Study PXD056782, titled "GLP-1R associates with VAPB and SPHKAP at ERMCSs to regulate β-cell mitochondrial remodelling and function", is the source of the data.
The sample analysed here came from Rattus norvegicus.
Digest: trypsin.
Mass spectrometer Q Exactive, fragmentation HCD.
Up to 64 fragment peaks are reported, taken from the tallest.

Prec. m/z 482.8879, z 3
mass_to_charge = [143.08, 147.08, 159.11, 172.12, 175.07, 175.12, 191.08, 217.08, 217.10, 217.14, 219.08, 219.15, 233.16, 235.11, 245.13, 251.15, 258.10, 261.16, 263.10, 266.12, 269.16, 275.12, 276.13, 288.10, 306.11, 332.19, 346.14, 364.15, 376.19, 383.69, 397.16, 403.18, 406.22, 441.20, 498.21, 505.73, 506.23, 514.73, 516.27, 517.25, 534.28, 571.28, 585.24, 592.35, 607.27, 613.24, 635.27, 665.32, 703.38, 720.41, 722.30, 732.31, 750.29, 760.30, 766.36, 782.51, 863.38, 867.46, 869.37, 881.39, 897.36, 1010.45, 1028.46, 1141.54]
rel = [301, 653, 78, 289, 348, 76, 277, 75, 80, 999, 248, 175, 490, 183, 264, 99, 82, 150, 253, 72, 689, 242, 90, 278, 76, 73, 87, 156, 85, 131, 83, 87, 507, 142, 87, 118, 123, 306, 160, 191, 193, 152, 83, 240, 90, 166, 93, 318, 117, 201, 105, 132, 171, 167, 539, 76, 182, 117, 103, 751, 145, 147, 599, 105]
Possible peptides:
1. SSMLFDTMQHHL (0.99)
Modified residues: none; Calculated mass: 1445.6432 Da; Precursor mass error: -0.9 ppm; Matched intensity: 75%; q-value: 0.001; Residues the ladder does not order: M8-Q9, H11-L12
Ions assigned: 269.16: y2; 406.22: y3; 665.32: y5; 766.36: y6; 383.69: y6++; 881.39: y7; 441.20: y7++; 1028.46: y8; 514.73: y8++; 1141.54: y9; 571.28: y9++; 175.07: b2; 306.11: b3; 251.15: y2-H2O; 516.27: y4-H2O; 517.25: y4-NH3; 863.38: y7-H2O; 1010.45: y8-H2O; 505.73: y8-H2O++; 288.10: b3-H2O; 147.08: a2; 191.08: int(SM-CO); 217.08: int(DT); 217.14: int(ML-CO); 219.08: int(SM); 233.16: int(LF-CO); 235.11: int(FD-CO); 245.13: int(ML); 261.16: int(LF); 263.10: int(FD); 266.12: int(QH); 275.12: int(HH); 346.14: int(FDT-H2O); 364.15: int(FDT); 376.19: int(LFD); 397.16: int(MQH); 403.18: int(QHH); 498.21: int(TMQH); 506.23: y8-H2O++ iso1